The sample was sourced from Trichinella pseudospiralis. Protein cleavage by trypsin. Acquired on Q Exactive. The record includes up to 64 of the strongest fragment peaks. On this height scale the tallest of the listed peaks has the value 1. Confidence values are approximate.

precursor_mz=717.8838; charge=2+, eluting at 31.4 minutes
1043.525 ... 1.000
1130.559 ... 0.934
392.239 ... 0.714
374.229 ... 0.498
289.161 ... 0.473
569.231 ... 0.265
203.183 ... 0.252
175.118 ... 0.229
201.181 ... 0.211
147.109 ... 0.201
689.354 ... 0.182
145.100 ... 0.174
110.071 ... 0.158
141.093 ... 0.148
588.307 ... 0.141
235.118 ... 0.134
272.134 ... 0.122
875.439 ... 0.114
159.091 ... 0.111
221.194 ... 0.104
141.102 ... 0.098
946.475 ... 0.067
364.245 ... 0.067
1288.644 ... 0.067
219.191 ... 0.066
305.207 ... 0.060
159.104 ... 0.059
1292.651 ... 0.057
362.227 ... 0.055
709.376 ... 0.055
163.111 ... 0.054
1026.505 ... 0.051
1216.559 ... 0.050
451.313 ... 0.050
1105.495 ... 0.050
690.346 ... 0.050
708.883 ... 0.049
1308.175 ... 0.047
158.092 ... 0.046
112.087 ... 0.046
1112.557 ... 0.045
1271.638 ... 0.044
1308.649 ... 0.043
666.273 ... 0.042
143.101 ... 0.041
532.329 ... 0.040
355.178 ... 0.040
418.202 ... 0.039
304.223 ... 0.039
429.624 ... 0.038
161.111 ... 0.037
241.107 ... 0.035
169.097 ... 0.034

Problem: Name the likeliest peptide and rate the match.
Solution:
- (+304.21)-SPAWTGIENR (prob. 99%)

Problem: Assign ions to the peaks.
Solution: 112.087 [Imm-R-NH3] | 141.102 [int(PA-CO)] | 158.092 [y(1)-NH3] | 159.091 [Imm-W] | 169.097 [int(PA)] | 175.118 [y(1)] | 272.134 [y(2)-NH3] | 289.161 [y(2)] | 355.178 [int(PAW)] | 364.245 [a(1)] | 392.239 [b(1)] | 418.202 [y(3)] | 588.307 [y(5)] | 689.354 [y(6)] | 708.883 [p-H2O++] | 709.376 [p-NH3++] | 875.439 [y(7)] | 946.475 [y(8)] | 1026.505 [y(9)-NH3] | 1043.525 [y(9)]

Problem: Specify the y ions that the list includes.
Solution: y1, y2, y3, y5, y6, y7, y8 and y9.

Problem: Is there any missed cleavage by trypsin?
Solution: None.